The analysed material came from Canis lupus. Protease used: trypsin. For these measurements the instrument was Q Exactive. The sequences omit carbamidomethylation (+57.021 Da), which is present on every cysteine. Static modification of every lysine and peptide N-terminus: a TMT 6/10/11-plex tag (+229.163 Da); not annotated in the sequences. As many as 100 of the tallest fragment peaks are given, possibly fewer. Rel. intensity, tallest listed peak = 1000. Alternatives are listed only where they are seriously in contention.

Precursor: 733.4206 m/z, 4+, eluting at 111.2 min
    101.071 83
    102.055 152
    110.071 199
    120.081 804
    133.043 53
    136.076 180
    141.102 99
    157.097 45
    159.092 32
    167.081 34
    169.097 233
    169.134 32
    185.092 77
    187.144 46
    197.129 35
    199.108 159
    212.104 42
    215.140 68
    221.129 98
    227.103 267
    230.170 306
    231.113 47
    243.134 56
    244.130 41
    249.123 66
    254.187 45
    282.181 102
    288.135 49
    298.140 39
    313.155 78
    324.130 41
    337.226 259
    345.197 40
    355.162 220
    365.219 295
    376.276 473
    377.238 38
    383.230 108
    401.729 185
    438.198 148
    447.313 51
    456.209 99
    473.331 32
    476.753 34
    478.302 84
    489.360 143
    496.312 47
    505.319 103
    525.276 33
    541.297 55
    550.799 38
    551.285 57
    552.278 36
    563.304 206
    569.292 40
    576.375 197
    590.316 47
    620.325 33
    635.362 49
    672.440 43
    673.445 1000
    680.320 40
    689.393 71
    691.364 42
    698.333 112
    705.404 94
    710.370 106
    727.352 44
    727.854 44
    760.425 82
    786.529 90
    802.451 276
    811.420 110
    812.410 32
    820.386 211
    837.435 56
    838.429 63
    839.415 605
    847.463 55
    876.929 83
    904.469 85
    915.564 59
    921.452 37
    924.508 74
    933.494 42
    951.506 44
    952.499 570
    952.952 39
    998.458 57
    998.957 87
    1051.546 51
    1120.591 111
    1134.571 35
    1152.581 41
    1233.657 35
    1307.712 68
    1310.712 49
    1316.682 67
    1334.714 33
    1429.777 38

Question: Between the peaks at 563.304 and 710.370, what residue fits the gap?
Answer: Gap 147.066: phenylalanine (F), residue mass 147.068.

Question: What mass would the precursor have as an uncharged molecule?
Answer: 2929.653 Da, where the mass equals 4 times (m/z − 1.00728).

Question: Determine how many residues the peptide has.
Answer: Residues: 22.

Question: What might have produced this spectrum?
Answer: FADFELPAITIPEQTIEIPSIK [near certain]

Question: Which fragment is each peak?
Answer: y1 (376.28); y2 (489.36); y4 (673.45); y4^2+ (337.23); y5 (786.53); y6 (915.56); b1 (377.24); b3 (563.30); b4 (710.37); b5 (839.42); b6 (952.50); b8 (1120.59); b10 (1334.71); a5 (811.42); a6 (924.51); internal LPA (282.18); internal PEQ (355.16); internal PAIT (383.23); internal PEQT (456.21); internal PAITI (496.31); internal PEQTI (569.29); internal PEQTIE (698.33); Q immonium (101.07); E immonium (102.06); F immonium (120.08); cleaved tag (230.17)

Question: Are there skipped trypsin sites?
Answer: None present.

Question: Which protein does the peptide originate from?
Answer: Apolipoprotein B (APOB, A0A8I3S4D1), residues 3717 to 3738.